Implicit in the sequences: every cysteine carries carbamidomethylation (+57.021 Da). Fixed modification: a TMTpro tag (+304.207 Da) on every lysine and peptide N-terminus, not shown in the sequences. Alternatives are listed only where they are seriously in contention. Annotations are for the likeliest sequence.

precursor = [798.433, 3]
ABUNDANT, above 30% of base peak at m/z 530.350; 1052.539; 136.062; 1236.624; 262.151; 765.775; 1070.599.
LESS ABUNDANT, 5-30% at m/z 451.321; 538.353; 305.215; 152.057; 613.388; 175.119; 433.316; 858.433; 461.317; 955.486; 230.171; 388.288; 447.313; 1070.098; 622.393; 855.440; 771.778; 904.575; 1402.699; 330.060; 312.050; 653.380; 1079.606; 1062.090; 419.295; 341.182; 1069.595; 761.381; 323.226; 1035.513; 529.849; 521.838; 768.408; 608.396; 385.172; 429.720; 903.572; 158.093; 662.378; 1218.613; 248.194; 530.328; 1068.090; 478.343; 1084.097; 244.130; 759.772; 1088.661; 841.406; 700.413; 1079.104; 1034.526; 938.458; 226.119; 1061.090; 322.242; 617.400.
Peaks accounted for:
158.093	y1-17
175.119	y1
262.151	y2
305.215	tag ion
429.720	y8(2+)
447.313	b2(2+)
461.317	b1
530.350	b4-98(2+)
622.393	b6-98(2+)
662.378	b6-18(2+)
761.381	y7
765.775	parent-98(3+)
841.406	y8-17
858.433	y8
938.458	y9-17
955.486	y9
1034.526	y10-18
1035.513	y10-17
1052.539	y10
1218.613	y12-18
1236.624	y12
1402.699	y14-98
Likeliest peptide: RKPS(+79.97)PSPPPPTATESR
Est. probability: 99%
Also possible: none
PTMs: phosphorylation on S4
Formula: C89[13C]14H172N25[15N]4O33P
Intensity explained: 48%
Bond coverage: 9 of 15
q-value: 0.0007
Source protein: SWI/SNF complex subunit SMARCC1 (Smarcc1, P97496)
Organism: Mus musculus
Precursor neutral mass: 2392.277 Da
Stretches of unproven order: P3-S4, P5-S6, P10-E14

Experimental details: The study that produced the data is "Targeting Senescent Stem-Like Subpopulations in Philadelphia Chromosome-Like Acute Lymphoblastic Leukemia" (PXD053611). The sample is from Mus musculus. The sample: run type: fraction series; material: leukemia cells from xenograft; health: CRLF2-rearranged Ph-like B-cell acute lymphoblastic leukemia; treatment: ruxolitinib in vivo; extract: TiO2 phosphopeptide enrichment; mixed channels: ruxolitinib 0, 3, 7, 28, 56 days in two xenograft models; fraction: 3. Digestion enzyme: trypsin. The mass spectrometer used was Q Exactive HF, with HCD as the fragmentation method.